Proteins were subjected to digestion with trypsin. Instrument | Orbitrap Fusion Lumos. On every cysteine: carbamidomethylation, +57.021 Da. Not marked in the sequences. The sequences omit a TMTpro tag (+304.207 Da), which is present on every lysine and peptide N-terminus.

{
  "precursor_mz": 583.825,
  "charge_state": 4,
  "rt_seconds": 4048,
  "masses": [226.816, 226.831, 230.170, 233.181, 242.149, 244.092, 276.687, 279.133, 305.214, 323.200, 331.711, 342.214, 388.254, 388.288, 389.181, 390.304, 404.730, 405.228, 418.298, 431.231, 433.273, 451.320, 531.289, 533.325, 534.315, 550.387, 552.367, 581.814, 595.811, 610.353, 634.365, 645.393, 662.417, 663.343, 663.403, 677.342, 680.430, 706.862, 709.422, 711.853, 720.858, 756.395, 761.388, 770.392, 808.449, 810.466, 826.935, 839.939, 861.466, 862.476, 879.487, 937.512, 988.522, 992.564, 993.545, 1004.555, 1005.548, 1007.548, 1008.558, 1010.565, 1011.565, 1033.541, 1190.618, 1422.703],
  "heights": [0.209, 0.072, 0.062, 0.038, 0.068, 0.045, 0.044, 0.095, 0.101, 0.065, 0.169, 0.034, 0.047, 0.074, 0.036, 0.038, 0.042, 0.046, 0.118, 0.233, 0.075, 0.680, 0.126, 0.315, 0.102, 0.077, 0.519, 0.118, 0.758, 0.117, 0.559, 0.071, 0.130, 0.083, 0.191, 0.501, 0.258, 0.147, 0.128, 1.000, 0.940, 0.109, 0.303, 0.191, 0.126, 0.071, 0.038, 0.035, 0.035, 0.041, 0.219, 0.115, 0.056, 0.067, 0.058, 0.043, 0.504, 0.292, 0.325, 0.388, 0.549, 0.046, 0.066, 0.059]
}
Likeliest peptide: RMPGDLSEYSVIQTK
How sure: firm
Close rivals: -
Calculated mass: 2331.2754 Da | Explained intensity: 52% | Backbone bonds with an ion: 9 of 14 | Observed mass: 2331.271 Da | Stretches of unproven order: R1-D5, L6-S7
Peak labels:
ion	m/z
IQ internal	242.149
y2^2	276.687
intact tag	305.214
y3-H2O^2	331.711
y4-H2O^2	388.254
b5^2	431.231
y1	451.320
b7^2	531.289
y2	552.367
b8^2	595.811
y3-H2O	662.417
y3-NH3	663.403
b9^2	677.342
y3	680.430
b10-H2O^2	711.853
b10^2	720.858
b11-H2O^2	761.388
b11^2	770.392
b12^2	826.935
b8	1190.618
b10-H2O	1422.703